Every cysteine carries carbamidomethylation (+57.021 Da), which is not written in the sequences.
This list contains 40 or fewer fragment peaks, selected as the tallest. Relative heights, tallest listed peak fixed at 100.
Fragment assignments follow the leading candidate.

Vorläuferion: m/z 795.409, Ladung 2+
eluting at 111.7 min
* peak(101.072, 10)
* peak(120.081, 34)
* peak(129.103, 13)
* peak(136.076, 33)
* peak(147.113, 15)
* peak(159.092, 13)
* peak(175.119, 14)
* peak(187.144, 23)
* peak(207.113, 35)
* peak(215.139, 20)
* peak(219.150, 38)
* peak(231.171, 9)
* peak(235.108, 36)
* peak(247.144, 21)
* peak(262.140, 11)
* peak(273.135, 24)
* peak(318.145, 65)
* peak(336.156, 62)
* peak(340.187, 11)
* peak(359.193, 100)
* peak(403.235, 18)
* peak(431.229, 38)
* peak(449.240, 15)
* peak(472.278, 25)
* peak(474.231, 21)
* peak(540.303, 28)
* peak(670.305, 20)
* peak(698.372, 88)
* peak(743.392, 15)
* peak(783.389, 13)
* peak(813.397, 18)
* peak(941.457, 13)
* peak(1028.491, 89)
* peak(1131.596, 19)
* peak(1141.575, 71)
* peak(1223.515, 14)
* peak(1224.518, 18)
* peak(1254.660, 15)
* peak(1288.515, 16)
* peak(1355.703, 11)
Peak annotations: [(147.113, "y1 +K"), (262.140, "y2 +D"), (359.193, "y3 +P"), (472.278, "y4 +L"), (698.372, "y6 +PE"), (813.397, "y7 +D"), (941.457, "y8 +Q"), (1028.491, "y9 +S"), (1141.575, "y10 +L"), (1254.660, "y11 +I"), (1355.703, "y12 +T"), (235.108, "b2 +AY"), (336.156, "b3 +T"), (449.240, "b4 +I"), (129.103, "y1-H2O"), (318.145, "b3-H2O"), (431.229, "b4-H2O"), (207.113, "a2"), (187.144, "internal TI-CO"), (215.139, "internal TI"), (340.187, "internal PEL"), (101.072, "Q immonium"), (136.076, "Y immonium")]
Likeliest peptide: AYTILSQDPELPDK
Confidence: secure, 99%
Not ruled out: none close
Mods: none; Formula: C71H112N16O25; Monoisotopic mass: 1588.7985 Da; From protein: Cadherin-1 (CDH1, P12830); Protein positions: 301-314; Neutral mass: 1588.803 Da; Residues whose order the peaks leave open: A1-Y2, P9-E10

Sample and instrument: The material is from Homo sapiens. Recorded for this sample: material: stimulated saliva; extract: LysC and trypsin digest; method: nano-LC C18 reversed phase, Q Exactive HF, top12 DDA HCD. Fragmentation was done with HCD.